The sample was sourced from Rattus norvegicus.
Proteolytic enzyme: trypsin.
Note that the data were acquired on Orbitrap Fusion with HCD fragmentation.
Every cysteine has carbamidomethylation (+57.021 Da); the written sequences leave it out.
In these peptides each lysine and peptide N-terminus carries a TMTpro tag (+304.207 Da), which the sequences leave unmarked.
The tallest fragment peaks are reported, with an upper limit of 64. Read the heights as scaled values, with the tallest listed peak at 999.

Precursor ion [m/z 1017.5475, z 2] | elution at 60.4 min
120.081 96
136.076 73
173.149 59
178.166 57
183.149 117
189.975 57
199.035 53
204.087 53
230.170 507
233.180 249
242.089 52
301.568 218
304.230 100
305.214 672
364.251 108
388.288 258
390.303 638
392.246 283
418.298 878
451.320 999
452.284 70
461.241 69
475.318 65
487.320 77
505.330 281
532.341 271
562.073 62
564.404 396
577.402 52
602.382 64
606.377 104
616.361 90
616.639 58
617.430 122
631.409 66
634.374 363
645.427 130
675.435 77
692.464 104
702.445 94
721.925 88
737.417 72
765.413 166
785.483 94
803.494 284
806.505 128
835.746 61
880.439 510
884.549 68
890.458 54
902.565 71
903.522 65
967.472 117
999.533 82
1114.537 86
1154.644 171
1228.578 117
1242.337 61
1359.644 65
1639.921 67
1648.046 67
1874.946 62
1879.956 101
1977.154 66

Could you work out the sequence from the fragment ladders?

Precursor: m/z 1017.5475; charge: 2+; neutral mass: 2033.080 Da.

y series, C-terminal residue first, counted from water plus a proton (19.018):
y1 451.320: +432.302 = K(+304.21)
y2 564.404: +113.084 = L/I
y3 692.464: +128.060 = Q
y4 806.505: +114.041 = N
y? 1154.644: +348.139 = a stretch of undetermined residues
From the final y ion to the whole peptide (MH+): 879.44 = a stretch of undetermined residues

b ions: N-terminus first, starting mass one proton (1.007):
b1 418.298: +417.291 = L/I with the terminal +304.21
b2 505.330: +87.032 = S
b3 634.374: +129.044 = E
b4 765.413: +131.039 = M
b5 880.439: +115.026 = D
b6 967.472: +87.033 = S
b7 1114.537: +147.065 = F
b8 1228.578: +114.041 = N

The peptide matched here is LSEMDSFNNQLK; its mass is calculated as 2033.075 Da. Caveat: nothing in these steps tells L from I.

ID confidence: very strong
What each peak is: Imm-F (120.081) | whole tag (305.214) | a1 (390.303) | b1 (418.298) | y1 (451.320) | b2-H2O (487.320) | b2 (505.330) | y2 (564.404) | a3 (606.377) | b3-H2O (616.361) | b3 (634.374) | y3-NH3 (675.435) | y3 (692.464) | a4 (737.417) | b4 (765.413) | y4 (806.505) | b5 (880.439) | y5-NH3 (903.522) | b6 (967.472) | b7 (1114.537) | y7 (1154.644) | b8 (1228.578)